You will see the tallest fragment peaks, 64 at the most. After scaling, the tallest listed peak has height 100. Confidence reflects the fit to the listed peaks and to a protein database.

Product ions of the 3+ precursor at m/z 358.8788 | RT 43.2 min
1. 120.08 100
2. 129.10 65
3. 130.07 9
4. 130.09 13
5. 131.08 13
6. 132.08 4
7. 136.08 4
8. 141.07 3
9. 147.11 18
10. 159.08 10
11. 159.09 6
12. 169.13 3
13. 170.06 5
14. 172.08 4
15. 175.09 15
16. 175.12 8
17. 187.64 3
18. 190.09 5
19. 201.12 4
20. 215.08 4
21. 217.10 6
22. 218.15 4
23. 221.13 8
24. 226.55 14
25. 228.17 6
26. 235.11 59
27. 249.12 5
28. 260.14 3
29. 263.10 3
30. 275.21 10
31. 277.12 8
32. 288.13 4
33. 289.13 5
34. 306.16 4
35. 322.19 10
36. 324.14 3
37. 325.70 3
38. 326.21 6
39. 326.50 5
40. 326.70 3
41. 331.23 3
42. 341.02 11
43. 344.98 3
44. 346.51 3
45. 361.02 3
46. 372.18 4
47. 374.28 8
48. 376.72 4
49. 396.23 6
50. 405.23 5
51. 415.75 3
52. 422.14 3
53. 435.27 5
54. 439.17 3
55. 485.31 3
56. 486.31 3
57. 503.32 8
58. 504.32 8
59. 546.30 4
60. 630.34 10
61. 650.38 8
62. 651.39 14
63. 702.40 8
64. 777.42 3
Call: LMKLEEIAK
Match probability: 0.90
Modifications: none; Elemental formula: C48H87N11O14S; Calculated mass: 1073.6155 Da; Matched intensity: 20%; Bond coverage: 6 of 8; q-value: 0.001; Protein match: Ribonuclease Y (rny, A0AAE6CET6); Observed mass: 1073.615 Da; Order not shown by the fragments: L1-M2
Annotation:
1. 120.08 100 = ?
2. 129.10 65 = y1-18
3. 130.07 9 = ?
4. 130.09 13 = y1-17
5. 131.08 13 = ?
6. 132.08 4 = ?
7. 136.08 4 = ?
8. 141.07 3 = ?
9. 147.11 18 = y1
10. 159.08 10 = ?
11. 159.09 6 = ?
12. 169.13 3 = ?
13. 170.06 5 = ?
14. 172.08 4 = ?
15. 175.09 15 = ?
16. 175.12 8 = ?
17. 187.64 3 = ?
18. 190.09 5 = ?
19. 201.12 4 = y2-17
20. 215.08 4 = ?
21. 217.10 6 = ?
22. 218.15 4 = y2
23. 221.13 8 = ?
24. 226.55 14 = ?
25. 228.17 6 = ?
26. 235.11 59 = ?
27. 249.12 5 = ?
28. 260.14 3 = ?
29. 263.10 3 = ?
30. 275.21 10 = ?
31. 277.12 8 = ?
32. 288.13 4 = ?
33. 289.13 5 = ?
34. 306.16 4 = ?
35. 322.19 10 = ?
36. 324.14 3 = ?
37. 325.70 3 = ?
38. 326.21 6 = ?
39. 326.50 5 = ?
40. 326.70 3 = ?
41. 331.23 3 = y3
42. 341.02 11 = ?
43. 344.98 3 = ?
44. 346.51 3 = ?
45. 361.02 3 = ?
46. 372.18 4 = ?
47. 374.28 8 = ?
48. 376.72 4 = ?
49. 396.23 6 = ?
50. 405.23 5 = ?
51. 415.75 3 = y7(2+)
52. 422.14 3 = ?
53. 435.27 5 = ?
54. 439.17 3 = ?
55. 485.31 3 = ?
56. 486.31 3 = b4
57. 503.32 8 = ?
58. 504.32 8 = ?
59. 546.30 4 = ?
60. 630.34 10 = ?
61. 650.38 8 = ?
62. 651.39 14 = ?
63. 702.40 8 = y6
64. 777.42 3 = ?

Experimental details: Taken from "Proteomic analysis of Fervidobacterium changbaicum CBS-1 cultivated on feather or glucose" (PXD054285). The sample is from Fervidobacterium changbaicum. Sample conditions: strain: CBS-1; genome: CP026721. The digesting enzyme was trypsin. Instrument = Orbitrap Exploris 480.